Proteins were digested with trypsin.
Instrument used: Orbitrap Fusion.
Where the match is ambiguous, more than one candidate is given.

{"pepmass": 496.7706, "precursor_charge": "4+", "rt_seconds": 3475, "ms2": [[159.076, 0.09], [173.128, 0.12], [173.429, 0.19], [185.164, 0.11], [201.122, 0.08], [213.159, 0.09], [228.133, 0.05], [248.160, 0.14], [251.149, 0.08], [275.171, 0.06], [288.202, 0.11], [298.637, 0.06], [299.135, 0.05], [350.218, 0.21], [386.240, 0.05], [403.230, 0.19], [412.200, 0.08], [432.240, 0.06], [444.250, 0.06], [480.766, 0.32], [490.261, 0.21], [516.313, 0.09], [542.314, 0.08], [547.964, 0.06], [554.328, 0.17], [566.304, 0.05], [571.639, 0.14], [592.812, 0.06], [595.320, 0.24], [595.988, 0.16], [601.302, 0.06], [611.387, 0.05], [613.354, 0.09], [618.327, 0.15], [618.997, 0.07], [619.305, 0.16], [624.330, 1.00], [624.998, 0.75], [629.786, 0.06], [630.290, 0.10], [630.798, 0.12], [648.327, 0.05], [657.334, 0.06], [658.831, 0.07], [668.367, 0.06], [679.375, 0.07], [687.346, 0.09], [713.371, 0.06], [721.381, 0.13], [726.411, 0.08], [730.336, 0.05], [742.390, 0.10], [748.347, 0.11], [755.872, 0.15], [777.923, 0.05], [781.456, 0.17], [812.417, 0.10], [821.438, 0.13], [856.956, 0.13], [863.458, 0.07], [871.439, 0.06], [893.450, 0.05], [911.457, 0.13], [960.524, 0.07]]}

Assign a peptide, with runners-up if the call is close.
- ISAASLKESHPHDIHITK: firm, 99%

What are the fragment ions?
{"int SA": 159.076, "a2+": 173.128, "b2+": 201.122, "y2+": 248.160, "int IH": 251.149, "y7++": 432.240, "b9++": 444.250, "y8++": 480.766, "y14+++": 547.964, "y15+++": 571.639, "y10++": 592.812, "y16+++": 595.320, "y5+": 611.387, "y17+++": 624.330, "y11-H2O++": 648.327, "y11++": 657.334, "b13++": 687.346, "int PHDIHI": 713.371, "y12++": 721.381, "y6+": 726.411, "y13++": 777.923, "b15++": 812.417, "y14++": 821.438, "y15++": 856.956, "y8+": 960.524}